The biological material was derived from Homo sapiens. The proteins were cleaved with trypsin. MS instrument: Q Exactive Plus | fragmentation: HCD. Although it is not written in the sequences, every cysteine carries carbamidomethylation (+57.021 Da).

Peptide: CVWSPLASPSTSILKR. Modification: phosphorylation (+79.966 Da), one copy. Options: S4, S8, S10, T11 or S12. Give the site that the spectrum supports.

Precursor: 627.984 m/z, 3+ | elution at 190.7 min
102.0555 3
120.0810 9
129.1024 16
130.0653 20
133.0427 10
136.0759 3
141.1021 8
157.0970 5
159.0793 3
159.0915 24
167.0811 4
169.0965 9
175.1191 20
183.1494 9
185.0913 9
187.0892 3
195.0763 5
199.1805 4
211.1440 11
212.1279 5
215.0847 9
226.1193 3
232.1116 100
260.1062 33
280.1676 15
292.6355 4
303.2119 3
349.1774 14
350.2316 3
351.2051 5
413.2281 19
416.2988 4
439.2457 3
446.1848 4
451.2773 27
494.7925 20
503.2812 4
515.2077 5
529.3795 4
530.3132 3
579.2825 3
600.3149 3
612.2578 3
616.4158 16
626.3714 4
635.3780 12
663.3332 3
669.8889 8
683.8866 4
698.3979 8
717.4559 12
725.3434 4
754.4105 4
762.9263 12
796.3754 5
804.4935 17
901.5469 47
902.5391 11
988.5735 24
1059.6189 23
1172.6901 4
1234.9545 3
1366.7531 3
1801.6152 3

Ion evidence (y9++ at 494.7925, y9 at 988.5735 and y10 at 1059.6189) fits S4, not S8. Modification at S4 explains y8++ at 451.2773, y8 at 901.5469 and y9 at 988.5735; modification at S10 does not. Checked against y8++ at 451.2773, y8 at 901.5469 and y9 at 988.5735: S4 fits, no fit for T11. S4 carries the modification: CVWS[Phospho]PLASPSTSILKR.

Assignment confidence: confident
Fragment assignments: 175.1191 = y1; 303.2119 = y2; 416.2988 = y3; 529.3795 = y4; 616.4158 = y5; 717.4559 = y6; 804.4935 = y7; 901.5469 = y8; 451.2773 = y8++; 988.5735 = y9; 494.7925 = y9++; 1059.6189 = y10; 530.3132 = y10++; 1172.6901 = y11; 635.3780 = y12++; 260.1062 = b2; 446.1848 = b3; 350.2316 = y6-H2O++; 626.3714 = y12-H2O++; 669.8889 = y13-H3PO4++; 762.9263 = y14-H3PO4++; 515.2077 = b4-H3PO4; 612.2578 = b5-H3PO4; 725.3434 = b6-H3PO4; 796.3754 = b7-H3PO4; 133.0427 = a1; 232.1116 = a2; 157.0970 = int(SP-CO); 167.0811 = int(SP-H2O); 183.1494 = int(PL-CO); 185.0913 = int(SP); 211.1440 = int(PL); 159.0915 = Imm-W